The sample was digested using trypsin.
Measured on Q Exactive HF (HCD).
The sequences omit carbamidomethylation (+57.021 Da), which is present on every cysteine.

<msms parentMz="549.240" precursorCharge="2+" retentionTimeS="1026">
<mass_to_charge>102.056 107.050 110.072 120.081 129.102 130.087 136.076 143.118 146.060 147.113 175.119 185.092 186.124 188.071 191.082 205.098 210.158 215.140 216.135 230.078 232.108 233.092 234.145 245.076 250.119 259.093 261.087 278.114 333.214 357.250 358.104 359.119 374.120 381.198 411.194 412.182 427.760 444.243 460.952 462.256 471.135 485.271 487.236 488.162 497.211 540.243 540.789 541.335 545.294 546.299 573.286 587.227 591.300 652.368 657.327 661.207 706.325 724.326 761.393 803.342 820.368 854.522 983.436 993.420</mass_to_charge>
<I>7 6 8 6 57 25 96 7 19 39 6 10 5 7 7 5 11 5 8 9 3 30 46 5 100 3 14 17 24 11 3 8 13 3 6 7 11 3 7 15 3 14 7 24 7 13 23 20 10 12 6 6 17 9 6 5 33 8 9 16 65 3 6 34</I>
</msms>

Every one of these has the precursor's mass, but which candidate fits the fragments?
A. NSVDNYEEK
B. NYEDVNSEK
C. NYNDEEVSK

C, i.e. NYNDEEVSK.

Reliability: confident, 99%
Peak assignments:
147.113 → y1
234.145 → y2
333.214 → y3
462.256 → y4
591.300 → y5
706.325 → y6
820.368 → y7
983.436 → y8
278.114 → b2
129.102 → y1-H2O
130.087 → y1-NH3
216.135 → y2-H2O
444.243 → y4-H2O
573.286 → y5-H2O
803.342 → y7-NH3
261.087 → b2-NH3
250.119 → a2
230.078 → internal-ND
245.076 → internal-DE
259.093 → internal-EE
359.119 → internal-NDE
374.120 → internal-DEE
488.162 → internal-NDEE
102.056 → E immonium
136.076 → Y immonium